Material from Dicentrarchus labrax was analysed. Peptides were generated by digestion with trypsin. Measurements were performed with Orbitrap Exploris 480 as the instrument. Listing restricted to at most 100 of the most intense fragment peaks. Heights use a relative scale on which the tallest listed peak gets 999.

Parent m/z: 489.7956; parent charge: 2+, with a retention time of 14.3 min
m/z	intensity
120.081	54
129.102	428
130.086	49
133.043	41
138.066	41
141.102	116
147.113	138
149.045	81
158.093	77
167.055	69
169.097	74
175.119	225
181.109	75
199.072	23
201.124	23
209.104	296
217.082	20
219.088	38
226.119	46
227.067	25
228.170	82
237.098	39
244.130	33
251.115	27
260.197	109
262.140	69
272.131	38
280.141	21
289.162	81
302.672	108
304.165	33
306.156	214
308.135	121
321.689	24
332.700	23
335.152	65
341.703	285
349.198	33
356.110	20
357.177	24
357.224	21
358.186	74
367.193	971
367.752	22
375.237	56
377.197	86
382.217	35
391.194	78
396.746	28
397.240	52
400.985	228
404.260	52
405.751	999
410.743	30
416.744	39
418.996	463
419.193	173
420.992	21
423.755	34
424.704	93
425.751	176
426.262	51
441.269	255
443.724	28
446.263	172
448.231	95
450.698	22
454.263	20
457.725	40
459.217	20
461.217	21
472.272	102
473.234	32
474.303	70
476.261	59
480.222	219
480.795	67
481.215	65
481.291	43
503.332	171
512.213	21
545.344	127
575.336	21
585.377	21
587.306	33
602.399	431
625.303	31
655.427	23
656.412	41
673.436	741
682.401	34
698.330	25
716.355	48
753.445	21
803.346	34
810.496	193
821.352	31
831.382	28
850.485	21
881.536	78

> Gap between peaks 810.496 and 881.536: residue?
Measured gap 71.040 versus residue mass 71.037: a match to alanine (A).

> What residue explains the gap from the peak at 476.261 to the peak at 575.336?
The peaks are 99.075 apart, matching valine (V) with residue mass 99.068.

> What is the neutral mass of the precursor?
977.577 Da, where the mass equals 2 times (m/z − 1.00728).

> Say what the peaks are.
147.113 -> y1 | 404.260 -> y3 | 503.332 -> y4 | 602.399 -> y5 | 673.436 -> y6 | 810.496 -> y7 | 405.751 -> y7++ | 881.536 -> y8 | 441.269 -> y8++ | 169.097 -> b2 | 306.156 -> b3 | 377.197 -> b4 | 476.261 -> b5 | 575.336 -> b6 | 416.744 -> b8++ | 129.102 -> y1-H2O | 130.086 -> y1-NH3 | 585.377 -> y5-NH3 | 655.427 -> y6-H2O | 656.412 -> y6-NH3 | 396.746 -> y7-H2O++ | 397.240 -> y7-NH3++ | 141.102 -> a2 | 349.198 -> a4 | 480.795 -> prec-H2O++ | 280.141 -> int(AHA) | 357.224 -> int(VTR)

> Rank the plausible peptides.
- PAHAVVTRK - 99%

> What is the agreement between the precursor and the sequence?
The computed m/z is 489.7958; the error is therefore -0.4 ppm.

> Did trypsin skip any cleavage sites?
1, namely after R8.

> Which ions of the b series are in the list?
b2, b3, b4, b5, b6 and b8.